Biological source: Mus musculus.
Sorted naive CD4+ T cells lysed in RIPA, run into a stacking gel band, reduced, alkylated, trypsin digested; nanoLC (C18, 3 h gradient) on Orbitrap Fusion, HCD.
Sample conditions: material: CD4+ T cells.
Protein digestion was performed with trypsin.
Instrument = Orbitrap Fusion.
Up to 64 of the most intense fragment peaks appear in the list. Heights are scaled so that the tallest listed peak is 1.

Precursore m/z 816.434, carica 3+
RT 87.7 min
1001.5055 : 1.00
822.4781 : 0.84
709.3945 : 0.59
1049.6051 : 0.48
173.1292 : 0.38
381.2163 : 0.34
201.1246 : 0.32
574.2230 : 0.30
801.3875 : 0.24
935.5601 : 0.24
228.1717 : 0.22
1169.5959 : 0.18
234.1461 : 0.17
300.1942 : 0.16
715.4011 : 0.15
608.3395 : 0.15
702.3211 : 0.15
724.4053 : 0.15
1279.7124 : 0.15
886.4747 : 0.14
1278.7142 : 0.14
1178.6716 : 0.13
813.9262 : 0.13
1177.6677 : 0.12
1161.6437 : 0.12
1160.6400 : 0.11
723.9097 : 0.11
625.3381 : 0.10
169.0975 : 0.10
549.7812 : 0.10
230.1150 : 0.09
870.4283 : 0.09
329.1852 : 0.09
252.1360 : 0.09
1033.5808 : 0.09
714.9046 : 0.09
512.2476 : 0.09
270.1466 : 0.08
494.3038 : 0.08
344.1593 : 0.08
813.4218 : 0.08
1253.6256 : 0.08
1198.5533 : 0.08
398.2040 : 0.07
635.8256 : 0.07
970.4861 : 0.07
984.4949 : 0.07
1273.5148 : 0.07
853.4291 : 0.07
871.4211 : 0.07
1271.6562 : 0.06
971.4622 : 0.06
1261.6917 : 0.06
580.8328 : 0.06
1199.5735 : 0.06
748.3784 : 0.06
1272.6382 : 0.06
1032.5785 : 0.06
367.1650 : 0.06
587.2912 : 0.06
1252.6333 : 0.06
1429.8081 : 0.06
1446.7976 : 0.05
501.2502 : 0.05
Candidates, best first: {"TVVKPC[+58.0055]SLDPATQNLITNIFSK": "almost certain"}
Modifications: carboxymethylation on C6 | Formula: C108H179N27O35S | Monoisotopic mass: 2446.2778 Da | Intensity explained: 85% | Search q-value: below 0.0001 | Protein match: Protein mono-ADP-ribosyltransferase PARP3 (Parp3, Q3ULW8) | Position in protein: 177-198 | Organism: Mus musculus
Peak labels: {"b9+": 1001.51, "y7+": 822.48, "y6+": 709.39, "y9+": 1049.61, "a2+": 173.13, "y3+": 381.22, "b2+": 201.12, "PC[+58.0055]SLD internal": 574.22, "y8+": 935.56, "VK internal": 228.17, "b11+": 1169.60, "y2+": 234.15, "b3+": 300.19, "y13-NH3++": 715.40, "y5+": 608.34, "y13++ isotope": 724.41, "y11+ isotope": 1279.71, "b8+": 886.47, "y11+": 1278.71, "y10+ isotope": 1178.67, "b15++ isotope": 813.93, "y10+": 1177.67, "y10-NH3+ isotope": 1161.64, "y10-NH3+": 1160.64, "y13++": 723.91, "PATQNL internal": 625.34, "PA internal": 169.10, "b10++": 549.78, "TQ internal": 230.12, "ITN internal": 329.19, "PAT-H2O internal": 252.14, "y13-H2O++": 714.90, "PATQN internal": 512.25, "PAT internal": 270.15, "y4+": 494.30, "TQN internal": 344.16, "b15++": 813.42, "b12-NH3+": 1253.63, "PATQ internal": 398.20, "b12++": 635.83, "y11-NH3+": 1261.69, "y9-NH3+": 1032.58, "b12-H2O+": 1252.63, "y13+": 1446.80, "b9++": 501.25}